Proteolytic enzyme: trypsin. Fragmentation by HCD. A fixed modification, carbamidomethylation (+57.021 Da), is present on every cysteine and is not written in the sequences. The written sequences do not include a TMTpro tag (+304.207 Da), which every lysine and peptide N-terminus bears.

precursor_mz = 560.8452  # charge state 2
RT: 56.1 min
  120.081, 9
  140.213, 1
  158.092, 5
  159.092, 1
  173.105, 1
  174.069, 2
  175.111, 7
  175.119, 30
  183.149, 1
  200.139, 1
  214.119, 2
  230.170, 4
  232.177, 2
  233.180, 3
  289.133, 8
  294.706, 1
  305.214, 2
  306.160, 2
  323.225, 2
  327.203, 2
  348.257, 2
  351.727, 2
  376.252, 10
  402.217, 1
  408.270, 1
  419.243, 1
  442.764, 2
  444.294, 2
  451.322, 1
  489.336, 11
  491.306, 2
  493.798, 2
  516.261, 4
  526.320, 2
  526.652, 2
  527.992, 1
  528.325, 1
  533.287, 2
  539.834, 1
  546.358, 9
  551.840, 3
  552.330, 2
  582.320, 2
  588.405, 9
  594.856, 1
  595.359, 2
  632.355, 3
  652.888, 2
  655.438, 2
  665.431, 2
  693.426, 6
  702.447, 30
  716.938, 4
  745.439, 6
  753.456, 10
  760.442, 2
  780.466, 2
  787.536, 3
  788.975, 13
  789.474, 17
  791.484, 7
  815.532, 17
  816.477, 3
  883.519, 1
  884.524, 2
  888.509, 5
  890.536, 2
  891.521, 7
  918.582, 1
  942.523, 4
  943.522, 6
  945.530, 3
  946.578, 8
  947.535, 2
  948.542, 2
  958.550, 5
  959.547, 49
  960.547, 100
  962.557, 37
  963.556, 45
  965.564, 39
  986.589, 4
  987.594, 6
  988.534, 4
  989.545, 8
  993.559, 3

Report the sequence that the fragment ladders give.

A neutral mass of 1119.676 Da follows from the precursor at m/z 560.8452 with charge 2+.

The y ladder begins at 19.018 (water plus a proton) and is read from the C-terminus:
y1 175.119: +156.101 = R
y2 306.160: +131.041 = M
y3 419.243: +113.083 = L/I
y4 533.287: +114.044 = N
y5 632.355: +99.068 = V
y6 745.439: +113.084 = L/I
Spacing between the final y ion and MH+: 375.24 = A with the terminal +304.21

b fragments, read from the N-terminus, starting with one proton (1.007):
b1 376.252: +375.245 = A with the terminal +304.21
b2 489.336: +113.084 = L/I
b3 588.405: +99.069 = V
b4 702.447: +114.042 = N
b5 815.532: +113.085 = L/I
b6 946.578: +131.046 = M
Taking water and the last b ion from MH+ leaves 156.09 = R

Peptide matched to the spectrum: ALVNIMR, computed mass 1119.676 Da. The steps do not tell L from I, so the letters chosen there are not shown by the ladders.

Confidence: 99%
Fragment matches:
158.092  y1-NH3
175.119  y1
289.133  y2-NH3
305.214  intact tag
306.160  y2
327.203  internal LVN
348.257  a1
376.252  b1
402.217  y3-NH3
419.243  y3
489.336  b2
516.261  y4-NH3
533.287  y4
551.840  precursor-H2O++
552.330  precursor-NH3++
588.405  b3
632.355  y5
702.447  b4
745.439  y6
787.536  a5
815.532  b5
918.582  a6
946.578  b6